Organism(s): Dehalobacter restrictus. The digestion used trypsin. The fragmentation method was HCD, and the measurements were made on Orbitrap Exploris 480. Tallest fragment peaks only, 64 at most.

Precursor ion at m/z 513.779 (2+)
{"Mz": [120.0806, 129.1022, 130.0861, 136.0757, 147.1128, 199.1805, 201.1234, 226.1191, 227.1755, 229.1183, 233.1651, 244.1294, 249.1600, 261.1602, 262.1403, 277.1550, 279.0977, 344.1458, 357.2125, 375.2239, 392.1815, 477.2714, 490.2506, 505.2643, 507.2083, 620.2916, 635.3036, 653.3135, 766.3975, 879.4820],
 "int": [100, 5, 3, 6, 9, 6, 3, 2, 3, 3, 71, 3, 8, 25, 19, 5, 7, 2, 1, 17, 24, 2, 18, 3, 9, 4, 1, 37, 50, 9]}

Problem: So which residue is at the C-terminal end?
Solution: It is lysine (K).

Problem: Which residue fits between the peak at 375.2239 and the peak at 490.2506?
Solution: Measured gap 115.0267 versus residue mass 115.0269: a match to aspartate (D).

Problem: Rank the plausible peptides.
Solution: FLIYDLDK, probability 0.99

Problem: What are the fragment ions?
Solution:
y1: 147.1128
y2: 262.1403
y3: 375.2239
y4: 490.2506
y5: 653.3135
y6: 766.3975
y7: 879.4820
b2: 261.1602
y1-H2O: 129.1022
y1-NH3: 130.0861
y2-H2O: 244.1294
y3-H2O: 357.2125
y5-H2O: 635.3036
a2: 233.1651
parent-NH3^2+: 505.2643
internal LI-CO: 199.1805
internal DL-CO: 201.1234
internal LI: 227.1755
internal DL: 229.1183
internal IY-CO: 249.1600
internal IY: 277.1550
internal YD: 279.0977
internal DLD: 344.1458
internal IYD: 392.1815
internal YDLD: 507.2083
immonium F: 120.0806
immonium Y: 136.0757

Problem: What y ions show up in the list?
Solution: y1, y2, y3, y4, y5, y6 and y7.

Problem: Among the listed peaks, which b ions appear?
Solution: b2.

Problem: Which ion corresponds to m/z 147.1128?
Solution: m/z 147.1128 is assigned as y1, that is, the last residue (K), charge 1+.

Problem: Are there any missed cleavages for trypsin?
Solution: None were missed.